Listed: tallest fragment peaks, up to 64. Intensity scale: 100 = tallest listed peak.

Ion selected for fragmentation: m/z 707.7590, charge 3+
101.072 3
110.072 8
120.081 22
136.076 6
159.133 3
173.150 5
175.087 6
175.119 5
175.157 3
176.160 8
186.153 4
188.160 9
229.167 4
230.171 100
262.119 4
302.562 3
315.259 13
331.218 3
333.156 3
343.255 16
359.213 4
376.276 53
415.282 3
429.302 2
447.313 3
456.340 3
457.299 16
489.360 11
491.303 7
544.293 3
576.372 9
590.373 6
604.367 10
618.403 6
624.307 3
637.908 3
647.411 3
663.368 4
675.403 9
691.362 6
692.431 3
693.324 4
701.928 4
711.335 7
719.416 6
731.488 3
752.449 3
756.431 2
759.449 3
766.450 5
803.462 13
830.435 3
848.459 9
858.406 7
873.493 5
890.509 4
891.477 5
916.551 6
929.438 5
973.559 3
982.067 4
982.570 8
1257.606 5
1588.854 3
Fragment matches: y1 376.276, y2 491.303, y3 590.373, y4 719.416, y5 848.459, y9^2+ 759.449, b1 343.255, b2 457.299, b3 604.367, b4 675.403, b5 803.462, b6 916.551, b8^2+ 701.928, b9^2+ 766.450, b11^2+ 873.493, a1 315.259, a2 429.302, a3 576.372, a4 647.411, internal-NF 262.119, internal-NFA 333.156, immonium Q 101.072, immonium F 120.081, whole tag 230.171
Top candidate: [+229.1629]-LNFAQLK[+229.1629]EEVDK[+229.1629] 0.99
Modifications: a TMT 6/10/11-plex tag on the N-terminus, a TMT 6/10/11-plex tag on K7 and a TMT 6/10/11-plex tag on K12
Monoisotopic mass: 2120.2450 Da
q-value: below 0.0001
Protein: Medium-chain acyl-CoA ligase ACSF2, mitochondrial (Acsf2, Q8VCW8)
Location: 100-111
Taxon: Mus musculus
Neutral mass: 2120.255 Da
Stretches of unproven order: none
Likely interfering peptide: [+229.1629]-C[+57.0215]SFSFASGTAM[+15.9949]LELK[+229.1629]/3 at m/z 708.37, with y2 489.360, y3 618.403, b3 624.307, b4 711.335, y4 731.488, b5 858.406, b6 929.438

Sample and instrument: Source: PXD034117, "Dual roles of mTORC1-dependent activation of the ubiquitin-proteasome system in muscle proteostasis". Sample organism: Mus musculus. Experimental condition: material: skeletal muscle. The proteins underwent trypsin digestion. The mass spectrometer was Q Exactive HF.